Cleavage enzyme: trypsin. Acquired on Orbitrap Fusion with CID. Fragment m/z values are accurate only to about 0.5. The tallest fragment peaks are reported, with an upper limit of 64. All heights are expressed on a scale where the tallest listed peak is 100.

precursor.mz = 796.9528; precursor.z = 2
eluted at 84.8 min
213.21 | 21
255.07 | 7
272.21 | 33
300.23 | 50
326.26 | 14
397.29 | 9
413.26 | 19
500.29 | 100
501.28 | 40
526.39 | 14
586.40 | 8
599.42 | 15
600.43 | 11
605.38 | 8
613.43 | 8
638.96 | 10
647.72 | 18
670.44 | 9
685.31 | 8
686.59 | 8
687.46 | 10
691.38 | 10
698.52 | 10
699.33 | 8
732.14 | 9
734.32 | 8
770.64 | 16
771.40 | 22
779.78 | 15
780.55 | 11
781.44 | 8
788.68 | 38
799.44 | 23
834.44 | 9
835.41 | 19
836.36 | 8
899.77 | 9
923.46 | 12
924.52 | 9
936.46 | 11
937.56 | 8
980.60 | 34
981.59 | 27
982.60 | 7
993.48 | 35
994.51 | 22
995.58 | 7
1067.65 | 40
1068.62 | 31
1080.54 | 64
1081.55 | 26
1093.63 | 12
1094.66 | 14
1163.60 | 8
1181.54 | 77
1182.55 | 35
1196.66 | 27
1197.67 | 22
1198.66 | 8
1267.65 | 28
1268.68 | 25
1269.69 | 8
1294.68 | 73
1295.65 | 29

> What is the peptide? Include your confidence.
VLIAESGQPVVPLDR
Probability correct: 0.99
Not ruled out: -

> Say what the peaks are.
213.21 [b2]; 272.21 [y2-H2O]; 326.26 [b3]; 397.29 [b4]; 500.29 [y4]; 501.28 [y4 13C]; 526.39 [b5]; 599.42 [y5]; 613.43 [b6]; 670.44 [b7]; 698.52 [y6]; 923.46 [y8]; 980.60 [y9]; 1067.65 [y10]; 1068.62 [y10 13C]; 1093.63 [b11]; 1196.66 [y11]; 1197.67 [y11 13C]; 1267.65 [y12]; 1268.68 [y12 13C]